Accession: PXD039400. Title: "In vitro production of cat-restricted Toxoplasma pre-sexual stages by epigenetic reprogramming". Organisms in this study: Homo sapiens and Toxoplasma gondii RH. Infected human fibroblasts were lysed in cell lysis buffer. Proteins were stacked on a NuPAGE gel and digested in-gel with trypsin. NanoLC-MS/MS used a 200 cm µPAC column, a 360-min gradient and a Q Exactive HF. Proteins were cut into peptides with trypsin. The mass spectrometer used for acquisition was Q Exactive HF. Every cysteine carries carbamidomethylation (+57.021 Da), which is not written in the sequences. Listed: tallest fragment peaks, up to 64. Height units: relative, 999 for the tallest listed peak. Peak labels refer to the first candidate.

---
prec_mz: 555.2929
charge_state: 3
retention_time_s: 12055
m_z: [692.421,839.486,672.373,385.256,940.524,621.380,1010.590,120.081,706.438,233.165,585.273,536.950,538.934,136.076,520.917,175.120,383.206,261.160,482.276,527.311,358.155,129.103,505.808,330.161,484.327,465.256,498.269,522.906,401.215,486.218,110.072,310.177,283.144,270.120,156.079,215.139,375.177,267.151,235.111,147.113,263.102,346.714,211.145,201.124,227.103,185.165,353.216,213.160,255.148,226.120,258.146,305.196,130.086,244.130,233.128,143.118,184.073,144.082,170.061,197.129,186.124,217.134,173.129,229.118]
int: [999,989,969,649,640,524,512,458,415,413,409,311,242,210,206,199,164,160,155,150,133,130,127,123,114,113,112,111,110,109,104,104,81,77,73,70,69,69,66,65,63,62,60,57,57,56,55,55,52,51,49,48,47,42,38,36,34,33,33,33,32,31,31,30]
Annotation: 110.072 -> immonium H, 120.081 -> immonium F, 175.120 -> y1, 197.129 -> internal VP, 211.145 -> internal PL, 233.165 -> a2, 261.160 -> b2, 263.102 -> internal FD, 346.714 -> y6 2+, 385.256 -> y3, 484.327 -> y4, 621.380 -> y5, 692.421 -> y6, 839.486 -> y7, 940.524 -> y8
Best candidate: LFFDSNTFAHVPLR 99%
Formula: C79H114N20O20; Calculated mass: 1662.8518 Da; Precursor error: +3.0 ppm; Share of listed intensity explained: 46%; Bond coverage: 8 of 13; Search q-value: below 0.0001; Protein match: Homeodomain-like domain protein (BN1205_022380, B6KK02); Residues: 1062-1075; Organism: Toxoplasma gondii; Precursor neutral mass: 1662.857 Da; Order taken from the database: L1-F2, F3-N6, P12-L13